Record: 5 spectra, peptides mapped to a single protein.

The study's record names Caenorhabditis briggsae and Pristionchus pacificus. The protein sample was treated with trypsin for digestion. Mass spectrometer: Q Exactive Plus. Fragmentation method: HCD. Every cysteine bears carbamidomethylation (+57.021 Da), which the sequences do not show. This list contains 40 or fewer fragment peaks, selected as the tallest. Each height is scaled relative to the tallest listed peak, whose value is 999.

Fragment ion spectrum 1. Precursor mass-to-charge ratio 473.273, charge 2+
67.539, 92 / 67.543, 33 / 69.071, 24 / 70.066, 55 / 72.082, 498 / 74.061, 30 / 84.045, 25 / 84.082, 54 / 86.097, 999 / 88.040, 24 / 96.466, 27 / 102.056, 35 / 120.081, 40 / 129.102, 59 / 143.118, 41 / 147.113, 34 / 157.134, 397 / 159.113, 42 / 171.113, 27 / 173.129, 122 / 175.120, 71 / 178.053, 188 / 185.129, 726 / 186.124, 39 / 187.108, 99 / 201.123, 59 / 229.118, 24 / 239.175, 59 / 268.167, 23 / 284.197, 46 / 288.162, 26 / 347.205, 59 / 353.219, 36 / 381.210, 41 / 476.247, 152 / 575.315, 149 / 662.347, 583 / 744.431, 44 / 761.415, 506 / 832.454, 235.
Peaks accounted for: 175.120 is y1; 347.205 is y3; 476.247 is y4; 575.315 is y5; 288.162 is y5^2+; 662.347 is y6; 761.415 is y7; 381.210 is y7^2+; 832.454 is y8; 185.129 is b2; 284.197 is b3; 353.219 is b4-H2O; 157.134 is a2; 143.118 is int. AV-CO; 159.113 is int. VS-CO; 171.113 is int. AV; 187.108 is int. VS; 201.123 is int. VE-CO; 229.118 is int. VE; 72.082 is immonium V; 74.061 is immonium T; 84.045 is immonium E-H2O; 86.097 is immonium L/I; 102.056 is immonium E
Assignment: IAVSVEATR, near certain

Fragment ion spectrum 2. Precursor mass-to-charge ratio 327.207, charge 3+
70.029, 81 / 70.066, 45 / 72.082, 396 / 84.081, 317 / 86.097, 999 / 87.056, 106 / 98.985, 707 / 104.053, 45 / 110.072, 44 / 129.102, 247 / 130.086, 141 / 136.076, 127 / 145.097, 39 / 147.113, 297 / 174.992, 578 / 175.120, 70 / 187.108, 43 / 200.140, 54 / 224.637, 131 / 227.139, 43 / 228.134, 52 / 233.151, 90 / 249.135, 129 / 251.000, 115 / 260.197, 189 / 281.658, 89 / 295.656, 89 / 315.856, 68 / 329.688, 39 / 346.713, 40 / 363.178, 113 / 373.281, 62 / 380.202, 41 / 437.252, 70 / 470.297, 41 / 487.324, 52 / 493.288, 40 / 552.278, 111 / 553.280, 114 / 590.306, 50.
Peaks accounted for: 147.113 is y1; 260.197 is y2; 373.281 is y3; 487.324 is y4; 380.202 is b3; 493.288 is b4; 129.102 is y1-H2O; 130.086 is y1-NH3; 470.297 is y4-NH3; 249.135 is b2-NH3; 363.178 is b3-NH3; 590.306 is b5-NH3; 295.656 is b5-NH3^2+; 84.081 is immonium K-NH3; 86.097 is immonium L/I; 87.056 is immonium N; 110.072 is immonium H
Assignment: KHNLNILK, near certain

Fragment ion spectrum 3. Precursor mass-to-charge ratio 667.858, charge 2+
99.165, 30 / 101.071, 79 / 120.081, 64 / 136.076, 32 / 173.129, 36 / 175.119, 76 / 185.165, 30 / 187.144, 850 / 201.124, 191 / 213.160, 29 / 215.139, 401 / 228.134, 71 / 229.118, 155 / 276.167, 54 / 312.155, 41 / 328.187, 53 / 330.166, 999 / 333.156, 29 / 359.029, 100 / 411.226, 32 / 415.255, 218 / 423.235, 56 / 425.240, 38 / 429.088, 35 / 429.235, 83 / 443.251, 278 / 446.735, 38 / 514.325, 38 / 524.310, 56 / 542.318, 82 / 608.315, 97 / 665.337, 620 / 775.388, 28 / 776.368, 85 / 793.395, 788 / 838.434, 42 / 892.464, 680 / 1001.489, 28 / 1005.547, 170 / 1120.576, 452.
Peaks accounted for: 175.119 is y1; 276.167 is y2; 423.235 is y3; 608.315 is y5; 665.337 is y6; 793.395 is y7; 892.464 is y8; 446.735 is y8^2+; 1005.547 is y9; 1120.576 is y10; 215.139 is b2; 330.166 is b3; 443.251 is b4; 542.318 is b5; 775.388 is y7-H2O; 776.368 is y7-NH3; 312.155 is b3-H2O; 425.240 is b4-H2O; 524.310 is b5-H2O; 187.144 is a2; 415.255 is a4; 514.325 is a5; 185.165 is int. IV-CO; 201.124 is int. LD-CO; 213.160 is int. IV; 228.134 is int. VQ; 229.118 is int. LD; 328.187 is int. DIV; 333.156 is int. GQF; 101.071 is immonium Q; 120.081 is immonium F
Assignment: TLDIVQGGQFTR, near certain

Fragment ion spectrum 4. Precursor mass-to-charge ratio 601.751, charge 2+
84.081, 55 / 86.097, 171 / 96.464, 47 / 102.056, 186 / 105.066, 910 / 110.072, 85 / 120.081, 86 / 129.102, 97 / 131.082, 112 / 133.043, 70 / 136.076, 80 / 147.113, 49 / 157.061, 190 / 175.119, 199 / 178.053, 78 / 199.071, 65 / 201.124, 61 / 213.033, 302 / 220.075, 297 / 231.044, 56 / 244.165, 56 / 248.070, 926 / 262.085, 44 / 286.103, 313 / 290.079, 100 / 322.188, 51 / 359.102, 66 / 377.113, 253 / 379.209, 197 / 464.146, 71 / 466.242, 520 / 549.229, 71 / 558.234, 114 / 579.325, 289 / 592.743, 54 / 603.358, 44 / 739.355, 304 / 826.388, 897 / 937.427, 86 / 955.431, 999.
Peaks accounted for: 175.119 is y1; 322.188 is y2; 379.209 is y3; 466.242 is y4; 579.325 is y5; 739.355 is y6; 826.388 is y7; 955.431 is y8; 558.234 is y9^2+; 248.070 is b2; 377.113 is b3; 464.146 is b4; 937.427 is y8-H2O; 549.229 is y9-H2O^2+; 359.102 is b3-H2O; 220.075 is a2; 592.743 is p-H2O^2+; 201.124 is int. IS; 262.085 is int. CE-CO; 290.079 is int. CE; 86.097 is immonium L/I; 102.056 is immonium E; 120.081 is immonium F; 133.043 is immonium C(cam)
Assignment: SCESCISGFR, near certain

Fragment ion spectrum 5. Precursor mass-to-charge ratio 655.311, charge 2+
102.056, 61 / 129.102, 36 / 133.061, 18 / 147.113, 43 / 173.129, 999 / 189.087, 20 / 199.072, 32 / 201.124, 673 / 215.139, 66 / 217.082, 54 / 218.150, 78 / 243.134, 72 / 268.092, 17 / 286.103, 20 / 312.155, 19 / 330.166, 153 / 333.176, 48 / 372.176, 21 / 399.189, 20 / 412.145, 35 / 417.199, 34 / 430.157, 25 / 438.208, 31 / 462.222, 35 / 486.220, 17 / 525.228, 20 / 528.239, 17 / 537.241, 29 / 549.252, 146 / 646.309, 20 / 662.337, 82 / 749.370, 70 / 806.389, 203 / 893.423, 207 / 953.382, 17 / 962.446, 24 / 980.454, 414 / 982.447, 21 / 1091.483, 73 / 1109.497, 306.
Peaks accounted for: 147.113 is y1; 218.150 is y2; 333.176 is y3; 462.222 is y4; 549.252 is y5; 662.337 is y6; 749.370 is y7; 806.389 is y8; 893.423 is y9; 980.454 is y10; 1109.497 is y11; 201.124 is b2; 330.166 is b3; 417.199 is b4; 129.102 is y1-H2O; 438.208 is y9-H2O^2+; 962.446 is y10-H2O; 1091.483 is y11-H2O; 312.155 is b3-H2O; 399.189 is b4-H2O; 486.220 is b5-H2O; 173.129 is a2; 646.309 is p-H2O^2+; 189.087 is int. ES-CO; 199.072 is int. ES-H2O; 215.139 is int. LE-CO; 217.082 is int. ES; 243.134 is int. LE; 102.056 is immonium E
Assignment: SLESSGSLSEDAK, near certain

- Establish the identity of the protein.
  Lam-3 (WBGene00109058, A0A2A6BM23, Pristionchus pacificus).